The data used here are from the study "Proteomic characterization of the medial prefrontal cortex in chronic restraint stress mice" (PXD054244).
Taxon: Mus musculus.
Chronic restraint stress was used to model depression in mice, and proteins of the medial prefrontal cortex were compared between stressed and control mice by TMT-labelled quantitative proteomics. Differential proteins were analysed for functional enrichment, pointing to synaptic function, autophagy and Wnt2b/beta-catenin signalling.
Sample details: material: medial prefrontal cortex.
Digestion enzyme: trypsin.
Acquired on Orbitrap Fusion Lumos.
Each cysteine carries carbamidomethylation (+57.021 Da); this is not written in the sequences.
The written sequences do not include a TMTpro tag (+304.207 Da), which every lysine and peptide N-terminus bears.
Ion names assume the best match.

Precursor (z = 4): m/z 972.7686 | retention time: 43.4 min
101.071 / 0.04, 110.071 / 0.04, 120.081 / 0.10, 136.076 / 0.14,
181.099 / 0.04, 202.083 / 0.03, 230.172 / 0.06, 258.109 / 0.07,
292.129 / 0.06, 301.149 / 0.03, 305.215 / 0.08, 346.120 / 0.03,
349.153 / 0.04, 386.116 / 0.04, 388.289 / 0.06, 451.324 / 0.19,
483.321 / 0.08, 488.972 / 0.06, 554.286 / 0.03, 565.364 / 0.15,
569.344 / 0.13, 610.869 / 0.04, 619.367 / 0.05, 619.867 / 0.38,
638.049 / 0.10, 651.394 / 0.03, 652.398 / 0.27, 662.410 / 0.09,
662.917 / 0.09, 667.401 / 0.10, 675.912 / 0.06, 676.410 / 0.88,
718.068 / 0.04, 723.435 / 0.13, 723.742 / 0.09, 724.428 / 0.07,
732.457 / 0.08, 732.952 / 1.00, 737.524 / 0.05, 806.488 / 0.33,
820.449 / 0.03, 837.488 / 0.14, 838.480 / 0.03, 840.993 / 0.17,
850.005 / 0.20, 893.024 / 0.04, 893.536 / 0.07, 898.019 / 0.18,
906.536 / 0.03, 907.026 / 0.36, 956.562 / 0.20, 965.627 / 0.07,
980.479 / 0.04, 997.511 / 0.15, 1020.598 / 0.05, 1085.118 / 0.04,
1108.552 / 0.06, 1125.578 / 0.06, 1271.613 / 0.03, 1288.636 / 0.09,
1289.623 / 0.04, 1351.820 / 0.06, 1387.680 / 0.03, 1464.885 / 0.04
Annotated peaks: 451.32 -> y1 +K; 565.36 -> y2 +N; 652.40 -> y3 +S; 723.44 -> y4 +A; 837.49 -> y5 +N; 997.51 -> y6 +C; 1125.58 -> y7 +Q; 1288.64 -> y8 +Y; 737.52 -> b1 +K; 965.63 -> b3 +ID; 483.32 -> b3++; 569.34 -> b5++ +GD; 619.87 -> b6++ +T; 1351.82 -> b7 +I; 676.41 -> b7++; 1464.89 -> b8 +I; 732.95 -> b8++; 806.49 -> b9++ +F; 850.01 -> b10++ +S; 907.03 -> b11++ +N; 956.56 -> b12++ +V; 1020.60 -> b13++ +Q; 1085.12 -> b14++ +E; 820.45 -> y5-NH3; 980.48 -> y6-NH3; 1108.55 -> y7-NH3; 554.29 -> y7-H2O++; 1271.61 -> y8-NH3; 610.87 -> b6-H2O++; 667.40 -> b7-H2O++; 840.99 -> b10-H2O++; 898.02 -> b11-H2O++; 202.08 -> SN internal; 258.11 -> QE internal; 292.13 -> YQ internal; 346.12 -> CNA internal; 349.15 -> FSN internal; 101.07 -> Q immonium; 120.08 -> F immonium; 136.08 -> Y immonium; 305.22 -> tag ion
Ranked matches:
1. KIDGDTIIFSNVQESSSAVYQCNASNK	99%
Precursor mass error: +6.7 ppm | Share of listed intensity explained: 83% | Cleavages seen: 20 of 26 | From protein: Neuronal cell adhesion molecule (Nrcam, Q810U4) | Position in protein: 405-431 | Taxon: Mus musculus | Measured neutral mass: 3887.045 Da | Order not fixed by the main ion series: I2-D3, G4-D5, S15-V19